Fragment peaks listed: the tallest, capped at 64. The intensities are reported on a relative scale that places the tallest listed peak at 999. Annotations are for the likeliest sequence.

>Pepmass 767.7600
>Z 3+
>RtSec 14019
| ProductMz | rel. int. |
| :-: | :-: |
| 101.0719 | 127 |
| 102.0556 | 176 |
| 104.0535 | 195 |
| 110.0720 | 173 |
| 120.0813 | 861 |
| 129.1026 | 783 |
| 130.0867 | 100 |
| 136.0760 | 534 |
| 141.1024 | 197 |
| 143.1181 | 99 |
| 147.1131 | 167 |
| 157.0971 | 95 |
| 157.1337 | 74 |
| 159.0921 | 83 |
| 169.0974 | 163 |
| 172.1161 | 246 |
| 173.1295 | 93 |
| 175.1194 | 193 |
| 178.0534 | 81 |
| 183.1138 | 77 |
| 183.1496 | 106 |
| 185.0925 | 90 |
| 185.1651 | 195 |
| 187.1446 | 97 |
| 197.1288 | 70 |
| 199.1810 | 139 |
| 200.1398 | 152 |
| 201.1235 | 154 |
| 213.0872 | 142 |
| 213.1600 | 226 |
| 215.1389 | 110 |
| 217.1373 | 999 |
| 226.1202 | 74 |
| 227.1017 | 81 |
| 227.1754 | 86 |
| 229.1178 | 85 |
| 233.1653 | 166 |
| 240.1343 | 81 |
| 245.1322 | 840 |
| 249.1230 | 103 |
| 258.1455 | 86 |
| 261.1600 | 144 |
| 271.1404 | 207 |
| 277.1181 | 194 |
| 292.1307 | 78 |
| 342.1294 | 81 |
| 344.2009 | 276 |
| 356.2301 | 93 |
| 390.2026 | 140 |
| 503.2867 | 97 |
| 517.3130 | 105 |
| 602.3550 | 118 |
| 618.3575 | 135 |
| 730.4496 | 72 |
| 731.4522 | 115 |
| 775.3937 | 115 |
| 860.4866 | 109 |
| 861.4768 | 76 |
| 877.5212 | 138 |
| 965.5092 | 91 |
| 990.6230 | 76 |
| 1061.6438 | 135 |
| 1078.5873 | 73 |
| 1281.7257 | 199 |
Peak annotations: y1 = 147.1131 | y3 = 390.2026 | y4 = 503.2867 | y5 = 602.3550 | y6 = 730.4496 | y7 = 877.5212 | y9 = 1061.6438 | y11 = 1281.7257 | b2 = 245.1322 | b3 = 344.2009 | y1-H2O = 129.1026 | y1-NH3 = 130.0867 | y2-H2O = 258.1455 | y7-NH3 = 860.4866 | a2 = 217.1373 | VG internal = 157.0971 | LV-CO internal = 185.1651 | LV internal = 213.1600 | LF-CO internal = 233.1653 | FE-CO internal = 249.1230 | LF internal = 261.1600 | FE internal = 277.1181 | GYA internal = 292.1307 | E immonium = 102.0556 | M immonium = 104.0535 | F immonium = 120.0813 | Y immonium = 136.0760
Best match: MLVLFETSVGYAIFKVLNEK
Est. probability: 0.99
Mods: none; Calculated mass: 2300.2490 Da; Precursor error: +4.0 ppm; Matched intensity: 63%; Cleavages seen: 10 of 19; Taxon: Homo sapiens; Neutral mass: 2300.258 Da

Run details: organism=Homo sapiens. Digested with trypsin. Precursors were fragmented using HCD.